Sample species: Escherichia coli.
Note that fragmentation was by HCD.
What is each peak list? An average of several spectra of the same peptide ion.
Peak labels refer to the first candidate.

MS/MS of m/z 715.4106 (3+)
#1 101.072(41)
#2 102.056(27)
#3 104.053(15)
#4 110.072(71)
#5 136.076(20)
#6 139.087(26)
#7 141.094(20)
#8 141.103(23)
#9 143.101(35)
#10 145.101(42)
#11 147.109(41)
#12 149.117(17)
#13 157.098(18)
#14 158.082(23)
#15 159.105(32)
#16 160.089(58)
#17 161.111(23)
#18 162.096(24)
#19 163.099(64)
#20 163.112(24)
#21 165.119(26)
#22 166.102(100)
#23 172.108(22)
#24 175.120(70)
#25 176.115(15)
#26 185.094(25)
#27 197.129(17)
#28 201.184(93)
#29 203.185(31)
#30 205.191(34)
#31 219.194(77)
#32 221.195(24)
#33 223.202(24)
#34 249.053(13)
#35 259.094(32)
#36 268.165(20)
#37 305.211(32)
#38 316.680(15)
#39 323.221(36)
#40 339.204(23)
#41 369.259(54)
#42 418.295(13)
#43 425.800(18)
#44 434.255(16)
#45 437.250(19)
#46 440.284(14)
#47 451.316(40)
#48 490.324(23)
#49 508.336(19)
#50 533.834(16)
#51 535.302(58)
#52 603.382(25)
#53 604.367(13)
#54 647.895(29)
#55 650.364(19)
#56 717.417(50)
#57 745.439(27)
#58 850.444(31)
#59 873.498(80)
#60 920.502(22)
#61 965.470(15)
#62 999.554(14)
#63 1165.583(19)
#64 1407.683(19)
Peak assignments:
y1	175.120
y5	650.364
y7	850.444
y8	965.470
y10	1165.583
b1²⁺	369.259
b2²⁺	425.800
b3²⁺	490.324
b4²⁺	533.834
b6²⁺	647.895
y5-H2O²⁺	316.680
b11-NH3²⁺	920.502
immonium Q	101.072
immonium E	102.056
cleaved tag	305.211
Matches: {"(itraq8)-K(itraq8)LESLDAEQSFIR": "99%"}
Theoretical neutral mass: 2143.2098 Da; Bonds covered: 8 of 12; Organism: Escherichia coli; Residues the ladder does not order: A7-E8, Q9-I12